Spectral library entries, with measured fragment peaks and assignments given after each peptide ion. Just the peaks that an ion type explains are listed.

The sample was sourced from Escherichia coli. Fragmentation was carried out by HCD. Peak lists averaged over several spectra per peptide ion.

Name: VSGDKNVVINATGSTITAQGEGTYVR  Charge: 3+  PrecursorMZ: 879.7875
101.071(4.1) (immonium Q)
136.076(4.0) (immonium Y)
175.119(19.1) (y1)
187.108(7.1) (b2)
213.160(3.9) (internal VI)
228.135(7.7) (internal IN)
274.188(7.1) (y2)
437.252(9.0) (y3)
513.783(11.9) (b10++)
549.302(14.5) (b11++)
595.320(26.7) (y5)
599.826(6.5) (b12++)
619.334(8.3) (b13-H2O++)
700.363(24.4) (b7)
713.372(6.1) (b15-H2O++)
724.363(11.3) (y6)
781.385(59.6) (y7)
799.432(31.7) (b8)
909.443(43.0) (y8)
912.516(27.1) (b9)
980.480(49.4) (y9)
1026.559(8.9) (b10)
1081.528(100.0) (y10)
1097.594(10.2) (b11)
1194.613(26.9) (y11)
1295.659(12.2) (y12)
1439.710(14.4) (y14)
How sure: 99%